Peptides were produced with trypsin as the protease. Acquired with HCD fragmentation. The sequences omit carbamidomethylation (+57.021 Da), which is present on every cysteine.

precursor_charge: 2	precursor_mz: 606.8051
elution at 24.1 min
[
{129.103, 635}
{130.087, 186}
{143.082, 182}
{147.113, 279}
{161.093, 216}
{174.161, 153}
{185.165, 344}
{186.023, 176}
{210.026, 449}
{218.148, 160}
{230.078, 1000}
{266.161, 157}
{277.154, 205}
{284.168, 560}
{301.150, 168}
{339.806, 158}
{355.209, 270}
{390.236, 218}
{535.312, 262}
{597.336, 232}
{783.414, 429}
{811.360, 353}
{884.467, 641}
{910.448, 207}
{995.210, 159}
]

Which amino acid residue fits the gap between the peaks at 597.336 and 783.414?
The peaks are 186.078 apart, matching tryptophan (W) with residue mass 186.079.

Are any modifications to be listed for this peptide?
Modifications to report: none.

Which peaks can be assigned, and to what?
* 147.113 = y1 +K
* 284.168 = y2 +H
* 355.209 = y3 +A
* 597.336 = y5 +IE
* 783.414 = y6 +W
* 884.467 = y7 +T
* 230.078 = b3 +DGG
* 129.103 = y1-H2O
* 130.087 = y1-NH3
* 266.161 = y2-H2O

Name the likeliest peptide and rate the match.
- DGGVTWIEAHK [99%]

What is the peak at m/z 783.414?
mz=783.414; ion=y6; description=the last 6 residues (WIEAHK), charge 1+